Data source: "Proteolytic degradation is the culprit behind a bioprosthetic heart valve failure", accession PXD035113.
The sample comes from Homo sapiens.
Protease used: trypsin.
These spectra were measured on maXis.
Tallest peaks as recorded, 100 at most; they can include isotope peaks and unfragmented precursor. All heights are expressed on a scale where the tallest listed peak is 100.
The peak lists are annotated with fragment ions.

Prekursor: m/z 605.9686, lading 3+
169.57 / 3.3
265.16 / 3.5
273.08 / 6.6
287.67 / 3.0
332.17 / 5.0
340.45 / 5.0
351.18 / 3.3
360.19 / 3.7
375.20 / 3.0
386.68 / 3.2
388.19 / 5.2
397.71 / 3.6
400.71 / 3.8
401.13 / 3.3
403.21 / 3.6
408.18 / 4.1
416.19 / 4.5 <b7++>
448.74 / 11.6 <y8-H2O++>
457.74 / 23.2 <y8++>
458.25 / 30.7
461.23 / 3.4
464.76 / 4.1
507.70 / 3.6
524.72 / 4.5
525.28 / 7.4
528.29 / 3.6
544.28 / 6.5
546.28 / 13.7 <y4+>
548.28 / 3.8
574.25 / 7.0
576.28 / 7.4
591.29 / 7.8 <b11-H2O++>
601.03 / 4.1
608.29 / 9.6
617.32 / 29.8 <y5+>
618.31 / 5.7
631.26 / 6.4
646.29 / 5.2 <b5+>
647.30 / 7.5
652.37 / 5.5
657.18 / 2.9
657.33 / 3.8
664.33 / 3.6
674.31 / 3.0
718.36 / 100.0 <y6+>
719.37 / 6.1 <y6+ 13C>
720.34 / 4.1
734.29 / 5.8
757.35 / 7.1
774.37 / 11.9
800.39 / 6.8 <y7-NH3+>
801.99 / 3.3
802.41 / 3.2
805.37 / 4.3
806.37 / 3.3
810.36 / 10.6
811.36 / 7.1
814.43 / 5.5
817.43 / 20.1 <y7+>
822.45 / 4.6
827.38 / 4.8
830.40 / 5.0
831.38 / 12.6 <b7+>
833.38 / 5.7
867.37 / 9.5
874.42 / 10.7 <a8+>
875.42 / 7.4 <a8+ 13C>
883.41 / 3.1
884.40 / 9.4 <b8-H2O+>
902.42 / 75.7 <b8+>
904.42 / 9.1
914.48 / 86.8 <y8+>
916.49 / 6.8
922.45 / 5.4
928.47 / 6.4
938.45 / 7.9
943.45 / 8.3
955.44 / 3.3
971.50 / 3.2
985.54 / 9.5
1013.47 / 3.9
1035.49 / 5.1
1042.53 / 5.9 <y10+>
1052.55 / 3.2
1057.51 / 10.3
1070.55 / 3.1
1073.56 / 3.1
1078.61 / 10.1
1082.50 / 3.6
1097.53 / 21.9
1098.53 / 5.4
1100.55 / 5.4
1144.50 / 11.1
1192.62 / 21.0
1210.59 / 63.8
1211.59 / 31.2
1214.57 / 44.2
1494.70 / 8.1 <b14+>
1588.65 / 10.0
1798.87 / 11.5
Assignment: SLREC(cam)QGAPVTASHFR
Match probability: 99%
Also possible: -
Modified residues: carbamidomethylation on C5
Elemental formula: C76H122N26O24S
Monoisotopic mass: 1814.8846 Da
Error: -0.3 ppm
Matched intensity: 42%
Bonds covered: 9 of 15
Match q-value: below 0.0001
Protein: Cartilage intermediate layer protein 2 (CILP2, Q8IUL8)
Order not shown by the fragments: S1-C5, S13-H14, F15-R16